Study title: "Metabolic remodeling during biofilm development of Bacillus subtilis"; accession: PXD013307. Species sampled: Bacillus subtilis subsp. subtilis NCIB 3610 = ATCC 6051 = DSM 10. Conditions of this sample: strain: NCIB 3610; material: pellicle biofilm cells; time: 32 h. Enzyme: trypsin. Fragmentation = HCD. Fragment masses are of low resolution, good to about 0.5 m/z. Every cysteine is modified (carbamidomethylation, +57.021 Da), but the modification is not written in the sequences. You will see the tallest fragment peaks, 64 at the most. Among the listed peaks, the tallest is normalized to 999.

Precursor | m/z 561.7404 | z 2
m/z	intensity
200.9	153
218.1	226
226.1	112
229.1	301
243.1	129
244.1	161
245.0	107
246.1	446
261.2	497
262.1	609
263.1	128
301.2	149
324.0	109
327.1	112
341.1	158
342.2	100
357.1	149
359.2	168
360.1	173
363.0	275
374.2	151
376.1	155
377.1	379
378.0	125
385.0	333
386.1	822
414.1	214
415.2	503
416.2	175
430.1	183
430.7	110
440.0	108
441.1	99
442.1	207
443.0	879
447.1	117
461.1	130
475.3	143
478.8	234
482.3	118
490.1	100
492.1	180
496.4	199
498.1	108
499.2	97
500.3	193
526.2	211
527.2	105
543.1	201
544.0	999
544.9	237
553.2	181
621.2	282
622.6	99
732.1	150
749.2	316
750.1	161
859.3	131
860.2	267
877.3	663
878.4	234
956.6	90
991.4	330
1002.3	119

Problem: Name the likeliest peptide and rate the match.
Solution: MNQQEETDK (99%)

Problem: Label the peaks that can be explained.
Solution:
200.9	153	unassigned
218.1	226	a2
226.1	112	unassigned
229.1	301	b2-NH3
243.1	129	unassigned
244.1	161	y2-H2O
245.0	107	unassigned
246.1	446	b2
261.2	497	unassigned
262.1	609	y2
263.1	128	unassigned
301.2	149	unassigned
324.0	109	unassigned
327.1	112	unassigned
341.1	158	unassigned
342.2	100	unassigned
357.1	149	b3-NH3
359.2	168	unassigned
360.1	173	unassigned
363.0	275	y3
374.2	151	b3
376.1	155	unassigned
377.1	379	unassigned
378.0	125	unassigned
385.0	333	unassigned
386.1	822	unassigned
414.1	214	unassigned
415.2	503	unassigned
416.2	175	unassigned
430.1	183	unassigned
430.7	110	unassigned
440.0	108	unassigned
441.1	99	unassigned
442.1	207	unassigned
443.0	879	unassigned
447.1	117	unassigned
461.1	130	unassigned
475.3	143	unassigned
478.8	234	unassigned
482.3	118	unassigned
490.1	100	unassigned
492.1	180	y4
496.4	199	y8++
498.1	108	unassigned
499.2	97	unassigned
500.3	193	unassigned
526.2	211	unassigned
527.2	105	unassigned
543.1	201	unassigned
544.0	999	unassigned
544.9	237	unassigned
553.2	181	unassigned
621.2	282	y5
622.6	99	unassigned
732.1	150	unassigned
749.2	316	y6
750.1	161	y6 isotope
859.3	131	y7-H2O
860.2	267	unassigned
877.3	663	y7
878.4	234	y7 isotope
956.6	90	unassigned
991.4	330	y8
1002.3	119	unassigned

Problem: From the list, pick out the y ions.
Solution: y2, y3, y4, y5, y6, y7 and y8.

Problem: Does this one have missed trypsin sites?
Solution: No, none.